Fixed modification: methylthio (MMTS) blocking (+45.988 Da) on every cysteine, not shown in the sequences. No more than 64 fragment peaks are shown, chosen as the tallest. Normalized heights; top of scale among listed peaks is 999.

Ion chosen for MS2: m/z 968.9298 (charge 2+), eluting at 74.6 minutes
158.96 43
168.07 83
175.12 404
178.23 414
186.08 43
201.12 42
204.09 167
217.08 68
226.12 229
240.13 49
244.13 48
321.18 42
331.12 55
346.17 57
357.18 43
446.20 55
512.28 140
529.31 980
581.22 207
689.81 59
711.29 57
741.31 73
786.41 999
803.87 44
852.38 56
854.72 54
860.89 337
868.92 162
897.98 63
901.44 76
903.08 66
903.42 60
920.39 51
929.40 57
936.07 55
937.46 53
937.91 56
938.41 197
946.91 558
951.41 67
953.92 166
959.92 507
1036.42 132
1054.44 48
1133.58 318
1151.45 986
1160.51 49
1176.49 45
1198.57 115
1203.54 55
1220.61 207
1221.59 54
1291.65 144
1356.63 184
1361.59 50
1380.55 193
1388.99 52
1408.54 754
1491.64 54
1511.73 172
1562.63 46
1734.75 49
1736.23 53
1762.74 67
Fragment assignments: 175.12: y1, 529.31: y5, 786.41: y8, 901.44: y9, 1198.57: y12, 1356.63: y14, 803.87: y16²⁺, 860.89: y17²⁺, 217.08: b2, 331.12: b3, 581.22: b5, 1036.42: b10, 1151.45: b11, 1408.54: b14, 1562.63: b16, 1762.74: b18, 512.28: y5-NH3, 852.38: y17-NH3²⁺, 1380.55: a14, 959.92: prec-H2O²⁺, 201.12: SL internal
Leading candidate: SENVEGTPAEDGAEPGSLR with a sodium ion in place of a proton (+21.982 Da) (unlocalised)
Confidence: probable, 90%
Protein match: DNA topoisomerase 2-alpha (Top2a, Q01320)
Location: 1239-1257

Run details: Organism: Mus musculus. The sample: strain: TSGFP trophoblast stem cell line; material: trophoblast stem cells; genotype: Tbl1x-3xFlag overexpression; treatment: PD0325901; dose: 3 µM; extract: anti-FLAG co-immunoprecipitation of nuclear extract, on-bead digest; method: Orbitrap Fusion Lumos. The digesting enzyme was trypsin. These are HCD spectra.